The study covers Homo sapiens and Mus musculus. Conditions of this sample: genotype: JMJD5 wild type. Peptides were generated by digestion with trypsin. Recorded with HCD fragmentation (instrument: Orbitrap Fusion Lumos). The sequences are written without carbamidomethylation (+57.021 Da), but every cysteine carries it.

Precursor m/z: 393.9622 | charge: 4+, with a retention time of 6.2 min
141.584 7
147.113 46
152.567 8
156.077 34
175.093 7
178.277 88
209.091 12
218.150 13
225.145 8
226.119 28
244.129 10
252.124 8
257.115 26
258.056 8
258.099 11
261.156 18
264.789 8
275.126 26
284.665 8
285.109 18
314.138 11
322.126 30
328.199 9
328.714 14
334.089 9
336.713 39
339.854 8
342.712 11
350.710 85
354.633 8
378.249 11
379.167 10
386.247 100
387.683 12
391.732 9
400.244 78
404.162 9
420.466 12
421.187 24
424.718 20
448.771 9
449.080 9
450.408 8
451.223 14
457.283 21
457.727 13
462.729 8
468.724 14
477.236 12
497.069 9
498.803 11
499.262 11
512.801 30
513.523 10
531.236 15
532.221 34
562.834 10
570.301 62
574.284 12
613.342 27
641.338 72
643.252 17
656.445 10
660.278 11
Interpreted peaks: 147.113 is y1 +K; 261.156 is y2 +N; 421.187 is y3 +C; 275.126 is y4 2+ +Q; 387.683 is y6 2+ +PQ; 350.710 is b5 2+; 400.244 is b6 2+ +V; 448.771 is b7 2+ +P; 512.801 is b8 2+ +Q; 244.129 is y2-NH3; 404.162 is y3-NH3; 531.236 is y4-H2O; 532.221 is y4-NH3; 660.278 is y5-NH3; 379.167 is y6-NH3 2+; 391.732 is b6-NH3 2+
Sequences that fit: {"LRRHHVPQQCNK": 0.99}
Mods: only the fixed ones | Monoisotopic mass: 1571.8215 Da | Cleavages seen: 7 of 11 | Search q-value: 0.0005 | Protein match: Dual E2 ubiquitin-conjugating enzyme/E3 ubiquitin-protein ligase BIRC6 (BIRC6, Q9NR09)